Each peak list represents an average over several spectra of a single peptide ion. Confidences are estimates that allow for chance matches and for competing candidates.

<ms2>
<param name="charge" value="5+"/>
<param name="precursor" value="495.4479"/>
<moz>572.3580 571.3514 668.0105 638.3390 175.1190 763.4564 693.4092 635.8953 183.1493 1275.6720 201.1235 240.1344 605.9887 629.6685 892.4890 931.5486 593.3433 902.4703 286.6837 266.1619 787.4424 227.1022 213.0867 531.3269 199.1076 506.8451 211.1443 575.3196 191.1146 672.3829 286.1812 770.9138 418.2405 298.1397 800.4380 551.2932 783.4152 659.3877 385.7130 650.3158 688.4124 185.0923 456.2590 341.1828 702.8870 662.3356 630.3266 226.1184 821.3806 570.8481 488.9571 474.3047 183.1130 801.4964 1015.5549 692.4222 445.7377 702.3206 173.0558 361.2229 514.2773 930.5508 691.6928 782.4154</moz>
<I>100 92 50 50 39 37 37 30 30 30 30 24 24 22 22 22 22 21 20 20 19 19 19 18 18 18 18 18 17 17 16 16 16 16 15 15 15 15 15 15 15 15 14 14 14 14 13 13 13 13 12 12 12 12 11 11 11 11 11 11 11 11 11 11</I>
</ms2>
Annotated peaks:
  173.0558 b2+
  175.1190 y1+
  385.7130 y6-NH3++
  418.2405 y3+
  514.2773 y12+++
  531.3269 y4+
  605.9887 y14+++
  629.6685 y15+++
  638.3390 y10++
  659.3877 y5+
  668.0105 y16+++
  691.6928 y17+++
  770.9138 y12++
  787.4424 y6+
  902.4703 y7+
  1015.5549 y8+
  1275.6720 y10+
ID: GDIDAN[+0.9840]AFQHKPYLDQQLKDR
Confidence: 0.99
Competing matches: none
Modifications: deamidation on N6
Elemental formula: C108H165N31O36
Calculated monoisotopic mass: 2472.2034 Da
Matched intensity: 28%
Cleavages seen: 14 of 20
Stretches of unproven order: G1-D2, I3-D4, F8-Q9, H10-K11, P12-Y13, K19-D20

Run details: The sample was prepared from Escherichia coli. Peptide fragmentation: HCD.